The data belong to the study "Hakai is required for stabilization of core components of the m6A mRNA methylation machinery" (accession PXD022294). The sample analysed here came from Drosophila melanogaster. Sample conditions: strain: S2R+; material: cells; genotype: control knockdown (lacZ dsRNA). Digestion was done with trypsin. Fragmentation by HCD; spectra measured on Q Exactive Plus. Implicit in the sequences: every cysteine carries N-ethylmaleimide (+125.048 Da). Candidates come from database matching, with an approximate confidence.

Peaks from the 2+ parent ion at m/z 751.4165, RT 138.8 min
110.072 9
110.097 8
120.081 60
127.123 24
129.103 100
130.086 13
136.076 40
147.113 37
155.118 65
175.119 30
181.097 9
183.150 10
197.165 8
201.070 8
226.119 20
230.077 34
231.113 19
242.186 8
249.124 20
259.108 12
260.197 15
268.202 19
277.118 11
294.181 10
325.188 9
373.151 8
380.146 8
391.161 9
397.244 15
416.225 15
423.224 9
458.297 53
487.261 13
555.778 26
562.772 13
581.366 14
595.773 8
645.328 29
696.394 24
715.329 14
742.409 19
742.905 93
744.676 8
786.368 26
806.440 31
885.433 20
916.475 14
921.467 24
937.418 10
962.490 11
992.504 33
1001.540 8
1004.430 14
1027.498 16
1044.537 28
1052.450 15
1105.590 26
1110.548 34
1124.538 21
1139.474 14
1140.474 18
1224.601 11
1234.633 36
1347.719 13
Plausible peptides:
1. [Delta:H(2)C(2)]-KLELADGYQPTLK, probability 90%
Mods: an acetaldehyde adduct on the N-terminus | Neutral mass: 1500.818 Da
Fragment assignments:
127.123 a1+
129.103 y1-H2O+
130.086 y1-NH3+
136.076 immonium Y
147.113 y1+
155.118 b1+
226.119 int. QP
242.186 y2-H2O+
260.197 y2+
268.202 b2+
397.244 b3+
458.297 y4+
581.366 b5+
696.394 b6+
742.409 precursor-H2O++
742.905 precursor-NH3++
806.440 y7+
916.475 b8+
921.467 y8+
992.504 y9+
1044.537 b9+
1105.590 y10+
1234.633 y11+
1347.719 y12+